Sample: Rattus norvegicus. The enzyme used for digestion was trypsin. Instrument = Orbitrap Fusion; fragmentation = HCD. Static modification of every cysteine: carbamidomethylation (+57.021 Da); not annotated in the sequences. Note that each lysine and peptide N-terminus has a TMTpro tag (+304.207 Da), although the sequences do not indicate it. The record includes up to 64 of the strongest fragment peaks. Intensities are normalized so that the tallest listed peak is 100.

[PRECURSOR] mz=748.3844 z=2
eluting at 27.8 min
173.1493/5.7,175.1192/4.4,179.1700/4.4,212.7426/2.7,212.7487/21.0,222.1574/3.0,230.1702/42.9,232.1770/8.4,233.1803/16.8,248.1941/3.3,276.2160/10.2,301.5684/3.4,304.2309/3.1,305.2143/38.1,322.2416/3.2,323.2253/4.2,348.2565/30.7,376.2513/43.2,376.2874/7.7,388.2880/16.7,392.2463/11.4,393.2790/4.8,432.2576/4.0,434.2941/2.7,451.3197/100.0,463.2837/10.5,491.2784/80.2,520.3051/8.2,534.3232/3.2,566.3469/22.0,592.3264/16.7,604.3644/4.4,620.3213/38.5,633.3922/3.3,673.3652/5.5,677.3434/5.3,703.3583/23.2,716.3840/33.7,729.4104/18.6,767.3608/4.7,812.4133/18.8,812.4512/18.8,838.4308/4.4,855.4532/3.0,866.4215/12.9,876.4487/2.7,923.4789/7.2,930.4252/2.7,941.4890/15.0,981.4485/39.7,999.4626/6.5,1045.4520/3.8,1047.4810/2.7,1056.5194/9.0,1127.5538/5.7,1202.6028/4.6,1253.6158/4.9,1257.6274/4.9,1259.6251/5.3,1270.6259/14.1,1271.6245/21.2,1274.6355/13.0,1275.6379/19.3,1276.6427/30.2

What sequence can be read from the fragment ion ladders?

The precursor is at m/z 748.3844, its charge is 2+, and its neutral mass is 1494.754 Da.

y-ion series, C-terminus onward, starting at 19.018 (water plus a proton):
y1 451.3197: +432.3019 = K(+304.21)
y2 566.3469: +115.0272 = D
y3 729.4104: +163.0635 = Y
y4 876.4487: +147.0383 = M(+15.99)
End of the y ladder to MH+: 619.31 = possibly E + W, after taking off the terminal +304.21

b ions in order from the N-terminus, measured from a proton (1.007):
b1 376.2513: +375.2440 = A with the terminal +304.21
b2 491.2784: +115.0271 = D
b3 620.3213: +129.0429 = E
b4 767.3608: +147.0395 = M(+15.99)
b5 930.4252: +163.0644 = Y
b6 1045.4520: +115.0268 = D
How far from the last b ion to MH+ minus water? 432.30 = K(+304.21)

The matching sequence is ADEM[+15.9949]YDK, which has a calculated mass of 1494.752 Da.

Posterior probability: 99%
Matched peaks:
y(1): 451.3197
y(2): 566.3469
y(3): 729.4104
y(4): 876.4487
b(1): 376.2513
b(2): 491.2784
b(3): 620.3213
b(4): 767.3608
b(5): 930.4252
b(6): 1045.4520
y(1)-NH3: 434.2941
y(4)-CH4SO: 812.4512
y(5)-CH4SO: 941.4890
y(6)-CH4SO: 1056.5194
b(4)-CH4SO: 703.3583
b(5)-CH4SO: 866.4215
b(6)-CH4SO: 981.4485
a(1): 348.2565
a(2): 463.2837
a(3): 592.3264
parent-CH4SO++: 716.3840
cleaved tag: 305.2143